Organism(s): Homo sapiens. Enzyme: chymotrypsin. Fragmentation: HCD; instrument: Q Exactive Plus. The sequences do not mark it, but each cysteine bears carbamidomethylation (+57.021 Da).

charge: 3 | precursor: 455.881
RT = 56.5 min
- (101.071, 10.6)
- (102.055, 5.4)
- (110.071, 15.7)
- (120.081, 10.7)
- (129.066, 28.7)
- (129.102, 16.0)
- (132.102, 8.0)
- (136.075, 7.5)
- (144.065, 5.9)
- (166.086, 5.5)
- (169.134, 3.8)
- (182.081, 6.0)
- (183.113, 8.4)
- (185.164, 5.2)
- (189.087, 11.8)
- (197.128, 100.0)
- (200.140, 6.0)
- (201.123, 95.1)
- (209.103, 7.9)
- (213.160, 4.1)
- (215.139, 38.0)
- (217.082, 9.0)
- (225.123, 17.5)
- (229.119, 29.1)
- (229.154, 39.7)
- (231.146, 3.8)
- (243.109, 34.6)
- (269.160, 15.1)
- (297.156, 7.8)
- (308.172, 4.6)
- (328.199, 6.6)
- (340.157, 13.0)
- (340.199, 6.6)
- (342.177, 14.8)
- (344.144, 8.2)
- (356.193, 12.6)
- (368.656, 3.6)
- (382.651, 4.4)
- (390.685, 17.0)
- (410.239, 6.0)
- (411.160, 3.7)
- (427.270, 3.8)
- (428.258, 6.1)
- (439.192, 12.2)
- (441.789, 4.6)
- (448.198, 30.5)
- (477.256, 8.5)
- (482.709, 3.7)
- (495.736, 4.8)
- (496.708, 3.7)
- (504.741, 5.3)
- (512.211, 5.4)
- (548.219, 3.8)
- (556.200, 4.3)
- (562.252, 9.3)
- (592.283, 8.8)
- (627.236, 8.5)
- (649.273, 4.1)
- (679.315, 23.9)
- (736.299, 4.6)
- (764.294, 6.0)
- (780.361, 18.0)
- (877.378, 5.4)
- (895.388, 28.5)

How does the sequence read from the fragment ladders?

Precursor m/z = 455.881, charge = 3+, neutral mass = 1364.621 Da.

The y ions, taken from the C-terminus, build up from water plus a proton (19.018):
y1 132.102: +113.084 = L/I
y2 269.160: +137.058 = H
y3 340.199: +71.039 = A
y4 477.256: +137.057 = H
y5 592.283: +115.027 = D
y6 679.315: +87.032 = S
y7 780.361: +101.046 = T
y8 895.388: +115.027 = D
Step from the last y ion to MH+: 470.24 = an unresolved gap

That gives [gap 470.24]DTSDHAHL; these steps do not settle the rest. L is written for L/I.

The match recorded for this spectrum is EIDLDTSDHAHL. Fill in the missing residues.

Gap 470.24 -> EIDL (470.238)
Calculated mass 1364.621 Da; observed 1364.621 Da.

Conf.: confident, 99%
Annotated peaks: {"102.055": "a1", "110.071": "imm(H)", "132.102": "y1", "215.139": "a2", "225.123": "b2-H2O", "269.160": "y2", "340.157": "y6²⁺", "340.199": "y3", "344.144": "internal-DLD", "390.685": "y7²⁺", "411.160": "internal-SDHA", "439.192": "y8-H2O²⁺", "448.198": "y8²⁺", "477.256": "y4", "495.736": "y9-H2O²⁺", "504.741": "y9²⁺", "562.252": "y10²⁺", "592.283": "y5", "679.315": "y6", "780.361": "y7", "877.378": "y8-H2O", "895.388": "y8"}